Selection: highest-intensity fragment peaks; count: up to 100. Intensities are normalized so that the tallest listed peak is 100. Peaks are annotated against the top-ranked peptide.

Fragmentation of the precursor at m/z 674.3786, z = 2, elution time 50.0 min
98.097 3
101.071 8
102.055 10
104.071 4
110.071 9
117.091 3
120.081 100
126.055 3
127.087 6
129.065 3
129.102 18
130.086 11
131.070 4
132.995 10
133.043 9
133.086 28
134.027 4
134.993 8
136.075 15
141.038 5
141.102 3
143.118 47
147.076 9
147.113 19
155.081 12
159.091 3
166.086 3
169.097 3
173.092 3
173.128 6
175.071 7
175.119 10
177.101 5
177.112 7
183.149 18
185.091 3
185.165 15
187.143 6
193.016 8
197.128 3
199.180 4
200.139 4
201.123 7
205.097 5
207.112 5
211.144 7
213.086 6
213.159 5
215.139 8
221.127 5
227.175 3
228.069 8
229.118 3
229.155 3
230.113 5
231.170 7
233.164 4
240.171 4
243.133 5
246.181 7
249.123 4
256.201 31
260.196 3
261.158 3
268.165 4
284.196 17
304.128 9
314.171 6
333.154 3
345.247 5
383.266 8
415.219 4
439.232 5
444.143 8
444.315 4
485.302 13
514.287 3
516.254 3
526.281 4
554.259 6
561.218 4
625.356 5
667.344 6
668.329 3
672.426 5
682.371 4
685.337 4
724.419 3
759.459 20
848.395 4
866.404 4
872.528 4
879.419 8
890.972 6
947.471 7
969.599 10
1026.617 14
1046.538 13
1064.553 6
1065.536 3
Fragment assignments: 102.055 = Imm-E, 120.081 = Imm-F, 129.102 = y1-H2O, 130.086 = y1-NH3, 147.076 = a2, 147.113 = y1, 175.071 = b2, 229.155 = y2-NH3, 246.181 = y2, 268.165 = int. GPI, 304.128 = b3-H2O, 345.247 = y3, 415.219 = int. SEVV, 444.315 = y4, 485.302 = y9(2+), 625.356 = int. PISEVV, 672.426 = y6, 759.459 = y7, 969.599 = y9, 1026.617 = y10
Possible identities: {"SSFGPISEVVVVK": 0.99}
Mods: none | Formula: C62H102N14O19 | Share of listed intensity explained: 33% | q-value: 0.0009 | Observed mass: 1346.743 Da | Cleavage: one end was not made by the enzyme | Stretches of unproven order: P5-I6, E8-V9

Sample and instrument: Sample details: genotype: wild type; material: lung. Proteins were digested with trypsin. Fragmentation type: HCD.